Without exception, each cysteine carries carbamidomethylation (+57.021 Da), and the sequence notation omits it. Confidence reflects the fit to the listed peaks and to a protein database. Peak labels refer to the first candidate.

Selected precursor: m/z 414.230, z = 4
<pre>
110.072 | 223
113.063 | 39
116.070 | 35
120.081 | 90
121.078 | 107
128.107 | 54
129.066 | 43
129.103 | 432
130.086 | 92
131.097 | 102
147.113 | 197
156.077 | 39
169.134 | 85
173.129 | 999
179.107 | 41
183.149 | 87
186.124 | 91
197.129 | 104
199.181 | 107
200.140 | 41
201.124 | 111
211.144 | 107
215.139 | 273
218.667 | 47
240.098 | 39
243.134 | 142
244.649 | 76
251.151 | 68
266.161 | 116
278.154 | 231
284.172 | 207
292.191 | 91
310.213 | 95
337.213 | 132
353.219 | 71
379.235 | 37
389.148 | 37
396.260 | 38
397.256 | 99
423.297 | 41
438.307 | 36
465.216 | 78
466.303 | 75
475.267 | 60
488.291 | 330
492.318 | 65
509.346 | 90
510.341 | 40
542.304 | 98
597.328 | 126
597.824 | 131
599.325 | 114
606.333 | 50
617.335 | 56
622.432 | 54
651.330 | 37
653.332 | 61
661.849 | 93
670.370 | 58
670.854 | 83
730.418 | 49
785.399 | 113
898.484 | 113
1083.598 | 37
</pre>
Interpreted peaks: imm(H) at 110.072, y1-18 at 129.103, y1-17 at 130.086, y1 at 147.113, a2 at 173.129, internal GK at 186.124, b2 at 201.124, internal LE-28 at 215.139, internal LE at 243.134, internal IH at 251.151, y2-18 at 266.161, y2 at 284.172, internal LDC at 389.148, y3 at 397.256, y4 at 510.341, y9^2+ at 542.304, y10-18^2+ at 597.328, y10-17^2+ at 597.824, y10^2+ at 606.333, y11-18^2+ at 661.849, y5 at 670.370, y11^2+ at 670.854, y6 at 785.399, y7 at 898.484, y9 at 1083.598
Hits:
* SLLEQGKLDCIIHK, secure, 99%
Chemical formula: C72H124N20O22S | Theoretical neutral mass: 1652.8920 Da | Protein match: Inositol-tetrakisphosphate 1-kinase 1 (ITPK1, Q9SBA5) | Species: Arabidopsis thaliana | Measured neutral mass: 1652.891 Da

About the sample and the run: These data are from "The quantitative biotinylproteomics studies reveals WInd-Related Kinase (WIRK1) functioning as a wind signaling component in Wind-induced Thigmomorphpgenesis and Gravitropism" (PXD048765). The analysed material came from Arabidopsis thaliana. The mass spectrometer was Orbitrap Fusion Lumos.